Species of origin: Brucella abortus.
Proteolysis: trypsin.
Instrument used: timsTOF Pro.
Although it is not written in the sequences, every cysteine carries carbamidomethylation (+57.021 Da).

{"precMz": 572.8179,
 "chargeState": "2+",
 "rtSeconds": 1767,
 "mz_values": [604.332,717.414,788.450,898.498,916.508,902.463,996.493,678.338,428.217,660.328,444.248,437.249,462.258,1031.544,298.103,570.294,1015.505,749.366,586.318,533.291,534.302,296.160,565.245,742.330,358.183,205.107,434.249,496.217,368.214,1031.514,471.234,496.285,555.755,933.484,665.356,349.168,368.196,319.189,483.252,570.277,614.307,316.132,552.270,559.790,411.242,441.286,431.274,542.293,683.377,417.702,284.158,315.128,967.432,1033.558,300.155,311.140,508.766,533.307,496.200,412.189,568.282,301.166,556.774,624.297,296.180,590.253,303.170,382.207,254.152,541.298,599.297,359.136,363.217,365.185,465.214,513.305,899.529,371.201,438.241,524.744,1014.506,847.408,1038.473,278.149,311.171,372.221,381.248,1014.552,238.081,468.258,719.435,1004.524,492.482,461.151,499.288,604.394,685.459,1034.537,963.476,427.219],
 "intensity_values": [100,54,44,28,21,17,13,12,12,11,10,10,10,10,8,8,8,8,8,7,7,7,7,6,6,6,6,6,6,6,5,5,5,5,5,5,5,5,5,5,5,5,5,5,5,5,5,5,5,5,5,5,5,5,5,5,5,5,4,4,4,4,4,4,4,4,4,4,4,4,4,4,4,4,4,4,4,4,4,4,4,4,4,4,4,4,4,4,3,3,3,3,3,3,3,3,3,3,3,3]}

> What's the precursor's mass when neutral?
The expression (m/z − 1.00728) × 2 evaluates to 1143.621 Da.

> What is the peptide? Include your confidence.
LDQALAALDSK (prob. 99%)

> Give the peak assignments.
349.17 -> y3, 462.26 -> y4, 533.29 -> y5, 604.33 -> y6, 717.41 -> y7, 788.45 -> y8, 916.51 -> y9, 1031.54 -> y10, 428.22 -> b4, 541.30 -> b5, 683.38 -> b7, 444.25 -> y4-H2O, 586.32 -> y6-H2O, 898.50 -> y9-H2O, 1014.51 -> y10-NH3, 665.36 -> b7-H2O, 513.31 -> a5, 300.16 -> int. ALD, 315.13 -> int. DQA

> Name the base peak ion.
The peak at m/z 604.332 comes from y6, that is, the last 6 residues (AALDSK), charge 1+.

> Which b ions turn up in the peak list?
b4, b5 and b7.

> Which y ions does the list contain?
y3, y4, y5, y6, y7, y8, y9 and y10.

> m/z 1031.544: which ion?
That peak, m/z 1031.544, is y10: the last 10 residues (DQALAALDSK), charge 1+.